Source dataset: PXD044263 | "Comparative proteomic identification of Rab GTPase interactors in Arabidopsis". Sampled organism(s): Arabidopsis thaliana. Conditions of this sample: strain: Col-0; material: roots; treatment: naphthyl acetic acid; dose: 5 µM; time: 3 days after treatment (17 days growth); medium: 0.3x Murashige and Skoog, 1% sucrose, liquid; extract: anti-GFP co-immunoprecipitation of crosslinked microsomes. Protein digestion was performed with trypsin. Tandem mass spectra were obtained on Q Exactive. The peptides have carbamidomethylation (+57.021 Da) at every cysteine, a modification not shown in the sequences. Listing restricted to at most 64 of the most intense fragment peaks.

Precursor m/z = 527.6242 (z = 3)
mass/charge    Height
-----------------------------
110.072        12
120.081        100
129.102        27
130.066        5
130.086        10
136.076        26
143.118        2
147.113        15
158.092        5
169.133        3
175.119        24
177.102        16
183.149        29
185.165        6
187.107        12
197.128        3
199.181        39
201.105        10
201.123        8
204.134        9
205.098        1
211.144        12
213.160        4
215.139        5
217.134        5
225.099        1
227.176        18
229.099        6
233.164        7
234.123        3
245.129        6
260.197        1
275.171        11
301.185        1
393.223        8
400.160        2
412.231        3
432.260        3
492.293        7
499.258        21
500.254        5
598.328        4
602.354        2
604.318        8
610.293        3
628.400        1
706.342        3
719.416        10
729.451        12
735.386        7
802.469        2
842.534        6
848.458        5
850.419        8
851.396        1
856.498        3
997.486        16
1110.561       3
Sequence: ILFPIFDHVSHAGK [almost certain, 99%]
Modifications: none; Monoisotopic mass: 1579.8511 Da; Explained intensity: 65%
Fragment ions: 147.113: y1, 204.134: y2, 275.171: y3, 412.231: y4, 499.258: y5, 598.328: y6, 735.386: y7, 850.419: y8, 997.486: y9, 1110.561: y10, 604.318: y11++, 227.176: b2, 129.102: y1-H2O, 130.086: y1-NH3, 187.107: y2-NH3, 199.181: a2, 183.149: int PI-CO, 211.144: int PI, 217.134: int FP-CO, 225.099: int SH, 245.129: int FP, 400.160: int FDH, 110.072: imm H, 120.081: imm F